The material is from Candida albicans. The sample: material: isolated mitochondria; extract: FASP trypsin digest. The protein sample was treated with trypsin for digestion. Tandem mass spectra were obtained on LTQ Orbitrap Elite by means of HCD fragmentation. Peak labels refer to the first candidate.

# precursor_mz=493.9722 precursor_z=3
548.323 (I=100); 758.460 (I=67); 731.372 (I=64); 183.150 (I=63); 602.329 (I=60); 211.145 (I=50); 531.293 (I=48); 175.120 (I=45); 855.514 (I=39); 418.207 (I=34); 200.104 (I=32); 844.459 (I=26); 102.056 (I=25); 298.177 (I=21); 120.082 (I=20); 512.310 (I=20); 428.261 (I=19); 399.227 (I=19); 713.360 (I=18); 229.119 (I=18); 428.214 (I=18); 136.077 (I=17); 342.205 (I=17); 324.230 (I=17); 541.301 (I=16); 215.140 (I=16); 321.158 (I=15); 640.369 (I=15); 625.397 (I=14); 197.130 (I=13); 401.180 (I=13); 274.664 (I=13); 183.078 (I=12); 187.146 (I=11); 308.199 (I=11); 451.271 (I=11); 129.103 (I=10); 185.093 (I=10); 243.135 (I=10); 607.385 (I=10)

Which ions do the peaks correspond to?
175.120 y(1), 451.271 y(3), 548.323 y(4), 274.664 y(4) 2+, 758.460 y(6), 855.514 y(7), 428.261 y(7) 2+, 215.140 b(2), 399.227 b(4), 512.310 b(5), 625.397 b(6), 321.158 y(2)-NH3, 531.293 y(4)-NH3, 197.130 b(2)-H2O, 607.385 b(6)-H2O, 187.146 a(2), 183.150 int PI-CO, 185.093 int SP, 211.145 int PI, 298.177 int SPI, 308.199 int LPP, 324.230 int PIL, 136.077 imm. Y

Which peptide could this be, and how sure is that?
1) ITSPILPPLPLYR [0.99]

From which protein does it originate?
Succinate dehydrogenase assembly factor 3, mitochondrial (SDH7, Q59L89), residues 17 to 29.

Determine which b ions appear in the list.
b2, b4, b5 and b6.

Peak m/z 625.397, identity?
Ion: b(6). m/z: 625.397. Corresponds to the first 6 residues (ITSPIL), charge 1+.